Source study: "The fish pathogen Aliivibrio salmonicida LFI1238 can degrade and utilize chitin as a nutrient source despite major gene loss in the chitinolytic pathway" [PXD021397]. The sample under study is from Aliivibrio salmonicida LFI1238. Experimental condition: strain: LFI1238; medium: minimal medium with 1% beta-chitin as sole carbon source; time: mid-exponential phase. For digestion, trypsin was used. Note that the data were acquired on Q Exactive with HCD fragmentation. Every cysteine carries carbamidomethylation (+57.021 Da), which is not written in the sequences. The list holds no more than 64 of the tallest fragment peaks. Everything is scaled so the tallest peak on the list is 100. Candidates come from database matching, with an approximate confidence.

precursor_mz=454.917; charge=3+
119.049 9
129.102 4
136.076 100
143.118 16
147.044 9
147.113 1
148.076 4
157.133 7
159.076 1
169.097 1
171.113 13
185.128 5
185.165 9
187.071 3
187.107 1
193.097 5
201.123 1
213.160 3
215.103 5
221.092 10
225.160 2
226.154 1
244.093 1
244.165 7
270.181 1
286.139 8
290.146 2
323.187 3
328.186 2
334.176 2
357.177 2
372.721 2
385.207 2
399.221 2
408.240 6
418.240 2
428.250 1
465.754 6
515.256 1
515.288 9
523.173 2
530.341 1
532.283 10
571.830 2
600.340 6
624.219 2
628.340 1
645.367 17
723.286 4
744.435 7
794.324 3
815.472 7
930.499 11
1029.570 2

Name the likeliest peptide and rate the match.
YGLVDAVLNKRD, 99%

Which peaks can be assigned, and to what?
136.076 → Imm-Y
143.118 → int GL-CO
159.076 → int DA-CO
171.113 → int GL
185.165 → int LV-CO
187.071 → int DA
187.107 → int VD-CO
193.097 → a2
213.160 → int LV
215.103 → int VD
221.092 → b2
270.181 → int GLV
286.139 → int VDA
290.146 → y2
323.187 → y5++
328.186 → int LVD
334.176 → b3
372.721 → y6++
385.207 → int GLVD
399.221 → int LVDA
408.240 → y7++
418.240 → y3
465.754 → y8++
515.256 → y4-NH3
515.288 → y9++
532.283 → y4
571.830 → y10++
600.340 → y11++
628.340 → y5-NH3
645.367 → y5
744.435 → y6
815.472 → y7
930.499 → y8
1029.570 → y9

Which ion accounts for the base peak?
m/z 136.076 is identified as Imm-Y, representing the immonium ion of tyrosine.